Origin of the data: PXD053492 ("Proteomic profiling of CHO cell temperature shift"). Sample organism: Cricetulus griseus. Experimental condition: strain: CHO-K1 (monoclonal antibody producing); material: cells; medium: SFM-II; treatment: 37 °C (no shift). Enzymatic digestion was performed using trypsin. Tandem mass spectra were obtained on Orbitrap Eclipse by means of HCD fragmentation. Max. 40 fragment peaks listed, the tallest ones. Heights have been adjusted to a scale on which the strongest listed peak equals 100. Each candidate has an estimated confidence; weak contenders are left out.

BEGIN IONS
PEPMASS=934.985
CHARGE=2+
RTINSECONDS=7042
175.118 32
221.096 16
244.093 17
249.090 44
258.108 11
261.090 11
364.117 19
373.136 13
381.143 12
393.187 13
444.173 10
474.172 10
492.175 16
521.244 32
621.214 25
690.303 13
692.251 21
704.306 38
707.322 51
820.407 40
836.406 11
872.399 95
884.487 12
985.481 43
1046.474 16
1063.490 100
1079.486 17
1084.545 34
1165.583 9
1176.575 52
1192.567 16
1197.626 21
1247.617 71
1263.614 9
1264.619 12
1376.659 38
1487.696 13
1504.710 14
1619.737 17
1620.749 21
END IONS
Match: GLMELQLVLPAPDTDEK 0.90
Share of listed intensity explained: 23%; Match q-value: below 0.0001; Neutral mass: 1867.955 Da
Matched peaks: y6 704.306; y8 872.399; b8 884.487; y9 985.481; y10 1084.545; y11 1197.626